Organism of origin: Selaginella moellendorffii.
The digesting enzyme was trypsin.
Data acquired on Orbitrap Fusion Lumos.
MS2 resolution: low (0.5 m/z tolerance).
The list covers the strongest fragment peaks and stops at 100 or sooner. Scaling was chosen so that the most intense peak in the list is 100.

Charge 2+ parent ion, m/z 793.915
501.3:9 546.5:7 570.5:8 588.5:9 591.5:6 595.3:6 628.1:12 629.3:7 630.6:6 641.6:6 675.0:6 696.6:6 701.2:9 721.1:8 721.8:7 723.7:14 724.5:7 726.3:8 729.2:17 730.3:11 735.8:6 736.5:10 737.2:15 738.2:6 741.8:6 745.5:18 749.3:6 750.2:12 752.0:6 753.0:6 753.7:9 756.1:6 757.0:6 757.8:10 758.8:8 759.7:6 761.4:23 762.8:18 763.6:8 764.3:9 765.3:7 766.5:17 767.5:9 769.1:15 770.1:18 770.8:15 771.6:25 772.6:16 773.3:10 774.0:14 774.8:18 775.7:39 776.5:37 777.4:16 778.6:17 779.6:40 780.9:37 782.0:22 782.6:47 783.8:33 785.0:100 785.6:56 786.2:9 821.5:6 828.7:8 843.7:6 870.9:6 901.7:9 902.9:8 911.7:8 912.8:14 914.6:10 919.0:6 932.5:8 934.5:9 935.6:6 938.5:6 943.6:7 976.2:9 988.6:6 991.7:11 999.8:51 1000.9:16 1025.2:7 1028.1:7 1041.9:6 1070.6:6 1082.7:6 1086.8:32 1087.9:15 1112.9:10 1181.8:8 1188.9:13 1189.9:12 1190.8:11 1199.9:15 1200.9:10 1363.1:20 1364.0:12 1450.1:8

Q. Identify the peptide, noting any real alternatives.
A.
#1 HSYLSPDQALSIQK, confident, 98%

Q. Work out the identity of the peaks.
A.
b(4) 501.3
b(5) or y(5) 588.5
y(6)-H2O 641.6
b(7)-H2O 782.6
precursor-H2O^2+ 785.0
b(8)-NH3 911.7
y(9) 999.8
y(9) M+1 1000.9
y(10) 1086.8
y(10) M+1 1087.9
b(10) 1112.9
b(11)-H2O 1181.8
y(11) or b(11) 1199.9
y(12) 1363.1
y(12) M+1 1364.0
y(13) 1450.1

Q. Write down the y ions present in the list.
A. y9, y10, y12 and y13.